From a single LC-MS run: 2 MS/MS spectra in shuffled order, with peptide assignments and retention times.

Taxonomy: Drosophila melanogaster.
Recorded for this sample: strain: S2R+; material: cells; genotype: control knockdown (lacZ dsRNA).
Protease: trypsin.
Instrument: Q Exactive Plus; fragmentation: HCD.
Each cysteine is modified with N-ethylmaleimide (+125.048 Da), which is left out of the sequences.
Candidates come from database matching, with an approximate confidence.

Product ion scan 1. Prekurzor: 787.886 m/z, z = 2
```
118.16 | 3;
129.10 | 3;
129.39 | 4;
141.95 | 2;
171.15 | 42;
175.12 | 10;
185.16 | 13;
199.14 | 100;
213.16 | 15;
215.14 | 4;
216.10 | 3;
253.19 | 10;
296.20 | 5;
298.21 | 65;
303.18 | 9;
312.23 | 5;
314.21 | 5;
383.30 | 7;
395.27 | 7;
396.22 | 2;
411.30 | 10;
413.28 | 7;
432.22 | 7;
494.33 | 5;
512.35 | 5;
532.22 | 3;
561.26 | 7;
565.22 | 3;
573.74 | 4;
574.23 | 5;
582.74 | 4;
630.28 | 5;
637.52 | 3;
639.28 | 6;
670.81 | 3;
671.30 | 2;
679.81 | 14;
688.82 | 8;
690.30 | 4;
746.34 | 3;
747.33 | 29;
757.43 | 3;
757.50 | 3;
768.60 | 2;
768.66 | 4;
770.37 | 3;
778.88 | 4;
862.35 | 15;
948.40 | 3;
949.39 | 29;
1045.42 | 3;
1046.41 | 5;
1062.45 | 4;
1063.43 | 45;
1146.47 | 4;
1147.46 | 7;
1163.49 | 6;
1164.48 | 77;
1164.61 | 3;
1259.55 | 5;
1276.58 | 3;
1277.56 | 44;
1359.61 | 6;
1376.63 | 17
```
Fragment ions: [(171.15, "a(2)"), (175.12, "y(1)"), (185.16, "internal VL-CO"), (199.14, "b(2)"), (213.16, "internal VL"), (215.14, "internal LT"), (216.10, "internal TN"), (296.20, "internal VLT-H2O"), (298.21, "b(3)"), (303.18, "y(2)"), (312.23, "internal VVL"), (314.21, "internal VLT"), (383.30, "a(4)"), (411.30, "b(4)"), (413.28, "internal VVLT"), (432.22, "y(3)"), (494.33, "b(5)-H2O"), (512.35, "b(5)"), (532.22, "y(9)++"), (561.26, "y(4)"), (573.74, "y(10)-H2O++"), (574.23, "y(10)-NH3++"), (582.74, "y(10)++"), (630.28, "y(11)-H2O++"), (639.28, "y(11)++"), (679.81, "y(12)-H2O++"), (688.82, "y(12)++"), (690.30, "y(5)"), (747.33, "y(6)"), (778.88, "prec-H2O++"), (862.35, "y(7)"), (949.39, "y(8)"), (1045.42, "y(9)-H2O"), (1046.41, "y(9)-NH3"), (1063.43, "y(9)"), (1146.47, "y(10)-H2O"), (1147.46, "y(10)-NH3"), (1164.48, "y(10)"), (1259.55, "y(11)-H2O"), (1277.56, "y(11)"), (1359.61, "y(12)-NH3"), (1376.63, "y(12)")]
Best hit: VVVLTNSDGEEQ(+0.98)QR - 0.95
RT (min): 70.9

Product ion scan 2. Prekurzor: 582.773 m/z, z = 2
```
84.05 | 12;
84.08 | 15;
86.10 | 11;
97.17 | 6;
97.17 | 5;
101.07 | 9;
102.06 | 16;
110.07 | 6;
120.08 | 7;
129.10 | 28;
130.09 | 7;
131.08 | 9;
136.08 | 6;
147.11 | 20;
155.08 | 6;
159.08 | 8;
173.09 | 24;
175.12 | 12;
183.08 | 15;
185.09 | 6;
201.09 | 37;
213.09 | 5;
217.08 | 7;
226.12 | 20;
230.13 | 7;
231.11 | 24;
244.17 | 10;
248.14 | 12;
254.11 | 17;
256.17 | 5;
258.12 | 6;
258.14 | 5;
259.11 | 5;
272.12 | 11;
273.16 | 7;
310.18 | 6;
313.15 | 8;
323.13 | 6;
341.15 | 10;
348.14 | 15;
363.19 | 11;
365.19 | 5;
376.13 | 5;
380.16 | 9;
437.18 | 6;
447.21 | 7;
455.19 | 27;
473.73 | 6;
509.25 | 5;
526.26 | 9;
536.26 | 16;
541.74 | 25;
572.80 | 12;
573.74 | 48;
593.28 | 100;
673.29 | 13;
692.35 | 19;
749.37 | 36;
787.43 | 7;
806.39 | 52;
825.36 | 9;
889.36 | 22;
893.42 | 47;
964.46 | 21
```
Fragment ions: [(84.05, "imm(E-H2O)"), (102.06, "a(1)"), (131.08, "internal AS-CO"), (159.08, "internal AS"), (173.09, "a(2)"), (175.12, "y(1)"), (183.08, "b(2)-H2O"), (201.09, "b(2)"), (254.11, "b(3)-H2O"), (272.12, "b(3)"), (341.15, "b(4)-H2O"), (365.19, "y(2)"), (447.21, "y(9)++"), (455.19, "b(6)-H2O"), (473.73, "y(10)-H2O++"), (509.25, "y(11)-H2O++"), (536.26, "y(4)"), (593.28, "y(5)"), (692.35, "y(6)"), (749.37, "y(7)"), (806.39, "y(8)"), (893.42, "y(9)"), (964.46, "y(10)")]
Best hit: EAASGGVGGNW(+3.99)R - 0.90
RT (min): 51.2